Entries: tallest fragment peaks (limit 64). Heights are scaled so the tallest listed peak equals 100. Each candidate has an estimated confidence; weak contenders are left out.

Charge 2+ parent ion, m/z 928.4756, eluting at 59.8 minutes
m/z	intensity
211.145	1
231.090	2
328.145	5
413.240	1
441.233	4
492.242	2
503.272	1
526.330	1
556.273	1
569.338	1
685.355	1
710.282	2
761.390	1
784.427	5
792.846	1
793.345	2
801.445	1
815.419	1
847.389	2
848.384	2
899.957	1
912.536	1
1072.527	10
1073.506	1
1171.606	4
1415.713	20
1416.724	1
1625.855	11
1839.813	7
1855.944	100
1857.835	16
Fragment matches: 328.145 -> b3, 413.240 -> a4, 441.233 -> b4, 492.242 -> y5, 685.355 -> b6, 784.427 -> b7, 847.389 -> y8, 1072.527 -> y10, 1171.606 -> y11, 1415.713 -> y13, 1416.724 -> y13+i, 1625.855 -> y15, 1855.944 -> p
Rank 1: TEPIPFVPKPEEGSSNK - 90%
Calculated mass: 1854.9363 Da
Explained intensity: 79%
Organism: Schizosaccharomyces pombe
Precursor neutral mass: 1854.937 Da

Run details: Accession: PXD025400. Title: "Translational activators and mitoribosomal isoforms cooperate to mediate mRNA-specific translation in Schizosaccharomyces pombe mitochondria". The sample was taken from Schizosaccharomyces pombe 927. The sample: material: mitochondria; extract: anti-cMyc immunoprecipitate. Proteins were proteolysed with trypsin. The measurements were made on timsTOF Pro.